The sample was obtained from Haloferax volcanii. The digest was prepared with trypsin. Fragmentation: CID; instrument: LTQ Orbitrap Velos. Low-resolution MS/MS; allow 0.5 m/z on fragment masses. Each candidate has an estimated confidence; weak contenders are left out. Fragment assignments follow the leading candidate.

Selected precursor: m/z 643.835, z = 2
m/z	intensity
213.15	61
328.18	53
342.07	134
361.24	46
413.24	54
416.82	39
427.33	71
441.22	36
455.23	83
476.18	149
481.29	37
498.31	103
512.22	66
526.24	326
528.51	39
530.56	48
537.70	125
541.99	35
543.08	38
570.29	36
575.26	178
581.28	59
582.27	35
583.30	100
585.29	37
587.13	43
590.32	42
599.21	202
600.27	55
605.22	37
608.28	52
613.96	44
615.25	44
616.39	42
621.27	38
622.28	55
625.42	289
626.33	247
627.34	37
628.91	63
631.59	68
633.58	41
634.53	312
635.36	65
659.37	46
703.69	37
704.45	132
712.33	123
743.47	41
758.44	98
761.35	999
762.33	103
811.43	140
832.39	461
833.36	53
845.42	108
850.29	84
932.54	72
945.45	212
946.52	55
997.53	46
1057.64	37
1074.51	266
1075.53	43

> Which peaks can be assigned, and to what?
m/z 213.15: b2
m/z 342.07: b3
m/z 361.24: y3
m/z 416.82: y8(2+)
m/z 427.33: a4
m/z 455.23: b4
m/z 476.18: y4
m/z 498.31: a5
m/z 526.24: b5
m/z 537.70: y10(2+)
m/z 575.26: y5
m/z 583.30: b6
m/z 634.53: p-18(2+)
m/z 704.45: y6
m/z 712.33: b7
m/z 761.35: y7
m/z 762.33: y7 13C
m/z 811.43: b8
m/z 832.39: y8
m/z 833.36: y8 13C
m/z 945.45: y9
m/z 946.52: y9 13C
m/z 997.53: b10
m/z 1074.51: y10
m/z 1075.53: y10 13C

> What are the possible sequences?
LVELAGEVDADR
P(correct): 99%

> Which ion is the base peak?
The peak at m/z 761.35 is the ion y7, which here means the last 7 residues (GEVDADR), charge 1+.